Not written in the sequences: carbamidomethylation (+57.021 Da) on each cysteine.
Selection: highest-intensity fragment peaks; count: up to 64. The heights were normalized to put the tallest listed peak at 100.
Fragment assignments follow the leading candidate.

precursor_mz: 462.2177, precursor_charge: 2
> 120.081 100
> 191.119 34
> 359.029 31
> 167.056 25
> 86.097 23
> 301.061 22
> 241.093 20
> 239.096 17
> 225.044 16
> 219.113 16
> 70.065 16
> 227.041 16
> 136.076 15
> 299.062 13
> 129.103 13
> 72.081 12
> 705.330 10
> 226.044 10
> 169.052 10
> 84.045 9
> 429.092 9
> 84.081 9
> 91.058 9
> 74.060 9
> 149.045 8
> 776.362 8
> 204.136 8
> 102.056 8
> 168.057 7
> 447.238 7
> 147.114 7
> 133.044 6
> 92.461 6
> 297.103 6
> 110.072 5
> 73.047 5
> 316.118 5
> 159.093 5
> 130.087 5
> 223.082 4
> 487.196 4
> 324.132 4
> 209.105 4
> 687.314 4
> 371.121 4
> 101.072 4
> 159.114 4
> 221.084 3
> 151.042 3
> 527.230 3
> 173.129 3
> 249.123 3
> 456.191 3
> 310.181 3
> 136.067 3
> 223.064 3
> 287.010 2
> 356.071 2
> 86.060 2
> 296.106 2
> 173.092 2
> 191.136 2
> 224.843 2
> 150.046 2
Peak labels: y1 147.114, y2 204.136, y4 447.238, y6 705.330, y7 776.362, b2 219.113, y1-H2O 129.103, y1-NH3 130.087, y6-H2O 687.314, a2 191.119, EEG internal 316.118, immonium E-H2O 84.045, immonium K-NH3 84.081, immonium E 102.056, immonium F 120.081, immonium W 159.093
Best candidate: FAEEGWGK - very high
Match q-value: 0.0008
Observed mass: 922.421 Da
Residues the ladder does not order: G5-W6

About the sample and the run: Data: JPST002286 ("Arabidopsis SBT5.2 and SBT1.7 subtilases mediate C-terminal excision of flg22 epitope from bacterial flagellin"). Proteolytic enzyme: trypsin. Instrument = Q Exactive; fragmentation = HCD.